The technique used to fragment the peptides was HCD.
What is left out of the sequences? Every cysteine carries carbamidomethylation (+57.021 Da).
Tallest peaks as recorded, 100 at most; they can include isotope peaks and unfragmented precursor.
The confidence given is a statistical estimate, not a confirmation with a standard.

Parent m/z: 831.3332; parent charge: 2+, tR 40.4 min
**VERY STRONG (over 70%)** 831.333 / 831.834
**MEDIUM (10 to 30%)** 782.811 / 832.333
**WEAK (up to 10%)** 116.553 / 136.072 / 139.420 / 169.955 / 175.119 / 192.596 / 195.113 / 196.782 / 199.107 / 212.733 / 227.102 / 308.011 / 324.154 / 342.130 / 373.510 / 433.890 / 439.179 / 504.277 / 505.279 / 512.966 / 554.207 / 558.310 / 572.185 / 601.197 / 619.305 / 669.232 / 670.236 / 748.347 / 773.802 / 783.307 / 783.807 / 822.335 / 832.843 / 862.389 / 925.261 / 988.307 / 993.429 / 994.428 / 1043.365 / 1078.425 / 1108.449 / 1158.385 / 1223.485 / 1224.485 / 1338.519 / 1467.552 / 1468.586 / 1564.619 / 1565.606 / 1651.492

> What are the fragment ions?
175.12 [y1+], 195.11 [b2+], 199.11 [internal PE-CO], 227.10 [internal PE], 324.15 [b3+], 342.13 [internal PED], 439.18 [b4+], 504.28 [y4+], 505.28 [y4+ isotope], 554.21 [b5+], 572.19 [internal PEDDD], 619.31 [y5+], 669.23 [b6+], 670.24 [b6+ isotope], 748.35 [y6+], 773.80 [y13-H2O++], 782.81 [y13++], 783.31 [y13++ isotope], 783.81 [y13++ 2nd isotope], 822.34 [prec-H2O++], 831.33 [prec++], 831.83 [prec++ isotope], 832.33 [prec++ 2nd isotope], 862.39 [y7+], 993.43 [y8+], 994.43 [y8+ isotope], 1043.37 [b9+], 1108.45 [y9+], 1158.39 [b10+], 1223.49 [y10+], 1224.49 [y10+ isotope], 1338.52 [y11+], 1467.55 [y12+], 1564.62 [y13+]

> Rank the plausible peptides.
{"PPEDDDMNEDTVER": "99%"}

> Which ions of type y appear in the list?
y1, y4, y5, y6, y7, y8, y9, y10, y11, y12 and y13.

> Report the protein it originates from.
RELT-like protein 2 (RELL2, Q8NC24), residues 61 to 74.